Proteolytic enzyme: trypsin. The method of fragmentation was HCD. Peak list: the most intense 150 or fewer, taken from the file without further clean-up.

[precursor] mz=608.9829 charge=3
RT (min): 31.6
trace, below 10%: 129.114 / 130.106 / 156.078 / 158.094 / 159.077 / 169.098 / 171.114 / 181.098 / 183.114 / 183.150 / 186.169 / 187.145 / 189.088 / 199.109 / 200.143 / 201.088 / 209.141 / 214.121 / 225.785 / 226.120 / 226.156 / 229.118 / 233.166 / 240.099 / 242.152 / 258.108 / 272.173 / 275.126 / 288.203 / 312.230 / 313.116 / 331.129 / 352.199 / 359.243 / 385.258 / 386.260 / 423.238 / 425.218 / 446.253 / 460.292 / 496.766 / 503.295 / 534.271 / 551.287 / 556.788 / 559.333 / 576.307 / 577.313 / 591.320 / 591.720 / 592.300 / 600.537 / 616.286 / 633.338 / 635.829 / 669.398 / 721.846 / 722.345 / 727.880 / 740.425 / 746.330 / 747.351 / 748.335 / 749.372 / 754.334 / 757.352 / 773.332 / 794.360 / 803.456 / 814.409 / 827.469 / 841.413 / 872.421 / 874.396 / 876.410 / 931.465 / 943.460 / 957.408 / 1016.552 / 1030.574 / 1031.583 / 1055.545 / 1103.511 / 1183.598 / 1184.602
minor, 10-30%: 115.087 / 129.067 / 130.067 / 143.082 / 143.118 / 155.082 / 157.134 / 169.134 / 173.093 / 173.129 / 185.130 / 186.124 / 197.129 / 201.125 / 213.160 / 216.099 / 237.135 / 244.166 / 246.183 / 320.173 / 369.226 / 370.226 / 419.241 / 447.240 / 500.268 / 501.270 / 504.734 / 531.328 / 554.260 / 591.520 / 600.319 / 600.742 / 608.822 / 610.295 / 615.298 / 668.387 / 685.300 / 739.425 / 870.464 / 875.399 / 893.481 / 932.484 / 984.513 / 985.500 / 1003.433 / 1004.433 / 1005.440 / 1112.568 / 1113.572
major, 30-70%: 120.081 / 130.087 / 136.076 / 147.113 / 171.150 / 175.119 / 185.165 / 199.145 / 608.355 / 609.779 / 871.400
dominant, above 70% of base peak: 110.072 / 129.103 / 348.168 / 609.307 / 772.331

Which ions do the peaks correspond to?
110.072 (immonium H), 171.150 (a2), 175.119 (y1), 199.145 (b2), 668.387 (y6), 1112.568 (y11), 739.425 (y7), 984.513 (y9), 531.328 (y5), 1113.572 (y11 13C), 870.464 (y8), 216.099 (int. SAG), 592.300 (y12²⁺), 721.846 (y15²⁺), 312.230 (b3), 1055.545 (y10), 635.829 (y13²⁺), 722.345 (y15²⁺ 13C), 460.292 (y4), 1183.598 (y12), 242.152 (int. LAG), 556.788 (y11²⁺), 740.425 (y7 13C), 129.114 (immonium R), 158.094 (y1-NH3), 288.203 (y2), 359.243 (y3), 1184.602 (y12 13C), 331.129 (int. AGDS)

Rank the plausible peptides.
VVLAGDSAGANMAHATAIR - near certain

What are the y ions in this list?
y1, y2, y3, y4, y5, y6, y7, y8, y9, y10, y11, y12, y13 and y15.

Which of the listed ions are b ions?
b2 and b3.